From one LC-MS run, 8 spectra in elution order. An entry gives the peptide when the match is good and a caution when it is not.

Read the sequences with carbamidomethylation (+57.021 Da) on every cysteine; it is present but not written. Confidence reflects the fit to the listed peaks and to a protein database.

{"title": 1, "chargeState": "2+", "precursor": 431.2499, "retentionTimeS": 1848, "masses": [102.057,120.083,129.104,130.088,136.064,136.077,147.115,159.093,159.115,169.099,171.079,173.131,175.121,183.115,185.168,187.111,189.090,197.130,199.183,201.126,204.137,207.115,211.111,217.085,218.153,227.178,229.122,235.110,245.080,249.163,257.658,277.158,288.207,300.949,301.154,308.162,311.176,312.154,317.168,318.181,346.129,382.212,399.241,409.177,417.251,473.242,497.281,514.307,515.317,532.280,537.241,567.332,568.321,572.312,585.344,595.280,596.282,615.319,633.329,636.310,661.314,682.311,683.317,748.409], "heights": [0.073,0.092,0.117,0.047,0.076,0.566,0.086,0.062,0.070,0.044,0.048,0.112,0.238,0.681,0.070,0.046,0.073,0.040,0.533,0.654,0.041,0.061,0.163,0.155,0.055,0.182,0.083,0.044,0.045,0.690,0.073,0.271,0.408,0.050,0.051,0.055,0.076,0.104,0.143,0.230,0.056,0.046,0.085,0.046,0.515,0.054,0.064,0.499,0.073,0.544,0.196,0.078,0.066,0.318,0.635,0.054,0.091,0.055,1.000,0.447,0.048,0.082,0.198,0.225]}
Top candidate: IYAPVNGK 0.99
Formula: C40H64N10O11
Cleavages seen: 7 of 7
Precursor neutral mass: 860.485 Da
Fragment ions:
m/z 129.104: y1-H2O
m/z 130.088: y1-NH3
m/z 136.077: imm(Y)
m/z 147.115: y1
m/z 187.111: y2-NH3
m/z 204.137: y2
m/z 249.163: a2
m/z 257.658: y5++
m/z 277.158: b2
m/z 301.154: y3-NH3
m/z 311.176: internal PVN
m/z 318.181: y3
m/z 382.212: internal APVN
m/z 399.241: y4-H2O
m/z 417.251: y4
m/z 497.281: y5-NH3
m/z 514.307: y5
m/z 568.321: y6-NH3
m/z 585.344: y6
m/z 748.409: y7

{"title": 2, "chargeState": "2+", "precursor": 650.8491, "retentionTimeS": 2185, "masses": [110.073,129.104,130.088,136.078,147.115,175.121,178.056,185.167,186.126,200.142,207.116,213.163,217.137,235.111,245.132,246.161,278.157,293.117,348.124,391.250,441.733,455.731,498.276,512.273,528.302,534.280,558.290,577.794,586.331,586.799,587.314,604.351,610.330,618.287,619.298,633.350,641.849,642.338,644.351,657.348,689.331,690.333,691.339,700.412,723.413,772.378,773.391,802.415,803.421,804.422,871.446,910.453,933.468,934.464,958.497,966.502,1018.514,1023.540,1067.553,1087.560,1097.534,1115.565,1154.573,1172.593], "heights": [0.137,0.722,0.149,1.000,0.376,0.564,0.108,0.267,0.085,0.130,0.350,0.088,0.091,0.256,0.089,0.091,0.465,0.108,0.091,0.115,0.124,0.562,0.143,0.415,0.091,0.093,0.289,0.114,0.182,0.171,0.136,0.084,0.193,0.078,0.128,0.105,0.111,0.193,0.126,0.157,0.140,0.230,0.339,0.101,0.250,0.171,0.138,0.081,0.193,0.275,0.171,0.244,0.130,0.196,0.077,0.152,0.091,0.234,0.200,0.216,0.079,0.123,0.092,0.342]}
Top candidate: KGPFVDEHLMK 0.99
Formula: C59H93N15O16S
Cleavages seen: 10 of 10
Precursor neutral mass: 1299.684 Da
Fragment ions:
m/z 110.073: imm(H)
m/z 129.104: y1-H2O
m/z 130.088: y1-NH3
m/z 147.115: y1
m/z 186.126: b2
m/z 278.157: y2
m/z 455.731: b8++
m/z 512.273: b9++
m/z 528.302: y4
m/z 558.290: y9++
m/z 577.794: b10++
m/z 586.799: y10++
m/z 641.849: p-H2O++
m/z 642.338: p-NH3++
m/z 644.351: b6
m/z 657.348: y5
m/z 772.378: y6
m/z 773.391: b7
m/z 871.446: y7
m/z 910.453: b8
m/z 1018.514: y8
m/z 1023.540: b9
m/z 1115.565: y9
m/z 1154.573: b10
m/z 1172.593: y10

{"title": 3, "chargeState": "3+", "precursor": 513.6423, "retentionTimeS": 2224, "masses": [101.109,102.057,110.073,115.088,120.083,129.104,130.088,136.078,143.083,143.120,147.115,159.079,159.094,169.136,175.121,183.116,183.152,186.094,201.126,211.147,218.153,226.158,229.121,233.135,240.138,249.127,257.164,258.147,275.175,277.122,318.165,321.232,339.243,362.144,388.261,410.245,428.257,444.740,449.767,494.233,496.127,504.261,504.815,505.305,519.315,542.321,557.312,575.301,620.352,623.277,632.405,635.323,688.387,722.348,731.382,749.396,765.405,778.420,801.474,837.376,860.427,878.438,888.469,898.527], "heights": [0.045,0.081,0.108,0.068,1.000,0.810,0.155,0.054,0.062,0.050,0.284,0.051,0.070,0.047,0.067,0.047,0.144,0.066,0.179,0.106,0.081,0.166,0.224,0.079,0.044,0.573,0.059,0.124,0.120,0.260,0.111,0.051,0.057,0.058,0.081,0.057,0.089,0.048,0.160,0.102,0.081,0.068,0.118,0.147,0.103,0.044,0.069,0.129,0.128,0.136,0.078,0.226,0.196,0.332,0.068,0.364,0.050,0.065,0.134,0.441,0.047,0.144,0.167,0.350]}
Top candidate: KVVEHNSLITSIAK 0.90
Formula: C68H119N19O21
Cleavages seen: 5 of 13
Precursor neutral mass: 1537.905 Da
Fragment ions:
m/z 101.109: a1
m/z 102.057: imm(E)
m/z 110.073: imm(H)
m/z 129.104: y1-H2O
m/z 130.088: y1-NH3
m/z 147.115: y1
m/z 201.126: y2-NH3
m/z 211.147: b2-NH3
m/z 218.153: y2
m/z 519.315: y5
m/z 542.321: y10++
m/z 632.405: y6
m/z 688.387: b13-NH3++
Likely interfering peptide: FEETMIQK, charge 2, m/z 513.26; its peaks: y2 275.175, b2 277.122, y3 388.261, y5 620.352, y6 749.396, y7 878.438

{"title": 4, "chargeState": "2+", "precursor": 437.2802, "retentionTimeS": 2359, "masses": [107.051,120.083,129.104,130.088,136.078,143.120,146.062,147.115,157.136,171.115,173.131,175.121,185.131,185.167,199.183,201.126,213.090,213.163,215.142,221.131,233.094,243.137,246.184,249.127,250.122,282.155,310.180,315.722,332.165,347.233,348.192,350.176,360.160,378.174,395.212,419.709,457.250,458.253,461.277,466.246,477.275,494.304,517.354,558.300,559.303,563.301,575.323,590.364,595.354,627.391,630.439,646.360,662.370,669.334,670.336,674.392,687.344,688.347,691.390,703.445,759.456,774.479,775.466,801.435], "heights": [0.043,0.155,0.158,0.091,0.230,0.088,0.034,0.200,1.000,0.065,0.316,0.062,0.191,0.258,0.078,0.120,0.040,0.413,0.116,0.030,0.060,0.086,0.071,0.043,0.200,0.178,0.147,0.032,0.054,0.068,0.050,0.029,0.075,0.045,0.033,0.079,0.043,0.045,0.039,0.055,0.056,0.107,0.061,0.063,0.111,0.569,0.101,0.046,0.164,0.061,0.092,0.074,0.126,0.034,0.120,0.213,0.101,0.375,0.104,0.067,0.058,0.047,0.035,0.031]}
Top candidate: VALLTGATK 0.90
Formula: C39H72N10O12
Cleavages seen: 5 of 8
Precursor neutral mass: 872.546 Da
Fragment ions:
m/z 129.104: y1-H2O
m/z 130.088: y1-NH3
m/z 143.120: a2
m/z 147.115: y1
m/z 171.115: b2
m/z 477.275: y5
m/z 590.364: y6
m/z 703.445: y7
m/z 774.479: y8

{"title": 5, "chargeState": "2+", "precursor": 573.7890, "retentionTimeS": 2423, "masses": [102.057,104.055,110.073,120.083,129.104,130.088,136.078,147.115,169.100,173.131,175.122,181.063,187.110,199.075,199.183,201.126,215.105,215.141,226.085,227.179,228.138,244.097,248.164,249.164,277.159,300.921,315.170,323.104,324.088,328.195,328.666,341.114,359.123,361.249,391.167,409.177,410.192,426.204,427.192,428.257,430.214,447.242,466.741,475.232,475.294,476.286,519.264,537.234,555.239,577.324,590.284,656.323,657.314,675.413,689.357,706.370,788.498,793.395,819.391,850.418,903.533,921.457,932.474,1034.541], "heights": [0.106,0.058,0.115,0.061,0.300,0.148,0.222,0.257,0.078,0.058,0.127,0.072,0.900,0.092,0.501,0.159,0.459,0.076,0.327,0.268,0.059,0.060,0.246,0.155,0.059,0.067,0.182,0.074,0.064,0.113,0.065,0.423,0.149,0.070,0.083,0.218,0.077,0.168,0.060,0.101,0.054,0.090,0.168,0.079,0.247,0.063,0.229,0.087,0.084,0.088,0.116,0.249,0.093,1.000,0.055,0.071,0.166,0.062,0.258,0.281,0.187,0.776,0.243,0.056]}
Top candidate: DVLYHGWEK 0.99
Formula: C54H75N13O15
Cleavages seen: 5 of 8
Precursor neutral mass: 1145.563 Da
Fragment ions:
m/z 102.057: imm(E)
m/z 110.073: imm(H)
m/z 129.104: y1-H2O
m/z 130.088: y1-NH3
m/z 136.078: imm(Y)
m/z 147.115: y1
m/z 187.110: a2
m/z 215.105: b2
m/z 328.195: b3
m/z 328.666: y5++
m/z 466.741: y7++
m/z 519.264: y4
m/z 656.323: y5
m/z 819.391: y6
m/z 932.474: y7
Likely interfering peptide: ENDITVNITK, charge 2, m/z 573.81; its peaks: b2 244.097, y2 248.164, b3 359.123, y3 361.249, y4 475.294, y6 675.413, y7 788.498, y8 903.533

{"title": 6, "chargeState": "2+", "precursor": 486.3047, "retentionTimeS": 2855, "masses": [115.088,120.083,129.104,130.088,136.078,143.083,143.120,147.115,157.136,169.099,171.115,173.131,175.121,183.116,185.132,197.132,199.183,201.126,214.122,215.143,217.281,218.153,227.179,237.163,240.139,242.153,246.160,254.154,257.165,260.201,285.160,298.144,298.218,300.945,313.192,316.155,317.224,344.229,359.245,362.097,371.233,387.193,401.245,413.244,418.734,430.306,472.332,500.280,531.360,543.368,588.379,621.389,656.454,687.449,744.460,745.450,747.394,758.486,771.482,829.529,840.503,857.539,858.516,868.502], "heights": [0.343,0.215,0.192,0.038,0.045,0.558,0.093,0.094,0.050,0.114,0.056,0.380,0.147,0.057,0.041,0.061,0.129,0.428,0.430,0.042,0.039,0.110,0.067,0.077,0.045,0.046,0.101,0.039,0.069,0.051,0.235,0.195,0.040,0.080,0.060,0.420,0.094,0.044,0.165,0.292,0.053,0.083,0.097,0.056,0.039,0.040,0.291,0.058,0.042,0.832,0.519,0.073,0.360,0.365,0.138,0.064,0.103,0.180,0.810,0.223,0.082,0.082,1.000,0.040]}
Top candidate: ISDIALIAR 0.99
Formula: C43H78N12O13
Cleavages seen: 8 of 8
Precursor neutral mass: 970.595 Da
Fragment ions:
m/z 157.136: internal IA-CO
m/z 173.131: a2
m/z 175.121: y1
m/z 183.116: b2-H2O
m/z 185.132: internal IA
m/z 199.183: internal LI-CO
m/z 201.126: b2
m/z 227.179: internal LI
m/z 246.160: y2
m/z 298.144: b3-H2O
m/z 298.218: internal IAL
m/z 316.155: b3
m/z 359.245: y3
m/z 387.193: internal SDIA
m/z 413.244: internal DIAL
m/z 472.332: y4
m/z 500.280: b5
m/z 543.368: y5
m/z 656.454: y6
m/z 771.482: y7
m/z 840.503: y8-H2O
m/z 858.516: y8

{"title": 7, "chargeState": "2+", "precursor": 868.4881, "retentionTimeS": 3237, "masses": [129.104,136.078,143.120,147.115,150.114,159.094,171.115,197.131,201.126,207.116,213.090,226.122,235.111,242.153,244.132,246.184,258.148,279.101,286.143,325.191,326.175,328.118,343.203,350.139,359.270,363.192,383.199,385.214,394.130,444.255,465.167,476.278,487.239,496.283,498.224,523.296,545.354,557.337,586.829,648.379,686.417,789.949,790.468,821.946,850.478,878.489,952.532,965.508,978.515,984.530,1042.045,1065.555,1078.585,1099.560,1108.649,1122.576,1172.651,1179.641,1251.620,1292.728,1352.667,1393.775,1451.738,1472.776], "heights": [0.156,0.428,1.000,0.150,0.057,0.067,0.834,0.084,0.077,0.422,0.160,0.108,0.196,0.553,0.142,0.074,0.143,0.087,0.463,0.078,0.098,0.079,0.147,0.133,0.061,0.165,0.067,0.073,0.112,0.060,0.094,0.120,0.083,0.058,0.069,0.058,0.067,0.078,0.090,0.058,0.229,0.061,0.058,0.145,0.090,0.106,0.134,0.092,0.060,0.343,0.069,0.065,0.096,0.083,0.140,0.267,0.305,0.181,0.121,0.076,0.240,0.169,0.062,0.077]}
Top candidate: DKVTITLDTTGPSLFK 0.50; or DKVTLTLDTTGPSLFK 0.50
The sequence fits with Ile and with Leu.
Precursor neutral mass: 1734.962 Da
Fragment ions (top candidate):
m/z 129.104: y1-H2O
m/z 147.115: y1
m/z 226.122: b2-H2O
m/z 244.132: b2
m/z 325.191: b3-H2O
m/z 326.175: b3-NH3
m/z 343.203: b3
m/z 444.255: b4
m/z 557.337: b5
m/z 648.379: y6
m/z 850.478: y8
m/z 965.508: y9
m/z 1078.585: y10
m/z 1179.641: y11
m/z 1292.728: y12
m/z 1393.775: y13
Likely interfering peptide: DGIVTEGSSTNMWIVK, charge 2, m/z 868.94; its peaks: y2 246.184, b3 286.143, y3 359.270, b4 385.214, y4 545.354, y8 978.515, y9 1065.555, y10 1122.576, y11 1251.620, y12 1352.667, y13 1451.738

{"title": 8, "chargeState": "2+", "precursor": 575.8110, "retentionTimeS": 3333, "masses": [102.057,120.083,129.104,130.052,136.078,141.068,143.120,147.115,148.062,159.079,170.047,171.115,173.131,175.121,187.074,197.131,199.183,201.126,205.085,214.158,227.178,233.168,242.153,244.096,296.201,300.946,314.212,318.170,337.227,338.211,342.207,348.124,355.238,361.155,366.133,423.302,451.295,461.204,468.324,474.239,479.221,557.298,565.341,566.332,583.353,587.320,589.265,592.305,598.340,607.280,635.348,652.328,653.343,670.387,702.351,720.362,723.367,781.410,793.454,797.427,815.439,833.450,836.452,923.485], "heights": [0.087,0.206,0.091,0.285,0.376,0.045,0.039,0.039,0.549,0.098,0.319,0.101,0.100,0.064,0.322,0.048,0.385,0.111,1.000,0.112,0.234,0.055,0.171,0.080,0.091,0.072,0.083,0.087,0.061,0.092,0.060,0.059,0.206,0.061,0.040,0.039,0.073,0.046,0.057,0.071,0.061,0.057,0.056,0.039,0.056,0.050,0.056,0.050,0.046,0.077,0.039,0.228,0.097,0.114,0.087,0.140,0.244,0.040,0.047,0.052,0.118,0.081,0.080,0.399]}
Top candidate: QIIIDSYIGE 0.99
Formula: C52H83N11O18
Cleavages seen: 8 of 9
Precursor neutral mass: 1149.607 Da
Fragment ions:
m/z 102.057: imm(E)
m/z 130.052: y1-H2O
m/z 136.078: imm(Y)
m/z 143.120: internal IG-CO
m/z 148.062: y1
m/z 171.115: internal IG
m/z 187.074: y2-H2O
m/z 205.085: y2
m/z 214.158: a2
m/z 242.153: b2
m/z 318.170: y3
m/z 337.227: b3-H2O
m/z 338.211: b3-NH3
m/z 342.207: internal IID
m/z 348.124: internal DSY-H2O
m/z 355.238: b3
m/z 366.133: internal DSY
m/z 451.295: b4-NH3
m/z 468.324: b4
m/z 479.221: internal IDSY
m/z 565.341: b5-H2O
m/z 583.353: b5
m/z 670.387: b6
m/z 815.439: b7-H2O
m/z 833.450: b7
Likely interfering peptide: LLSLAGAYWR, charge 2, m/z 575.33; its peaks: y1 175.121, b2 227.178, b3 314.212, y5 652.328, y6 723.367, y7 836.452, y8 923.485

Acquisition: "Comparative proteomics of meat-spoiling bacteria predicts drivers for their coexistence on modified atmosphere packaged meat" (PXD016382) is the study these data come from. Digestion of the proteins employed trypsin. Data were collected with HCD fragmentation on Q Exactive HF-X.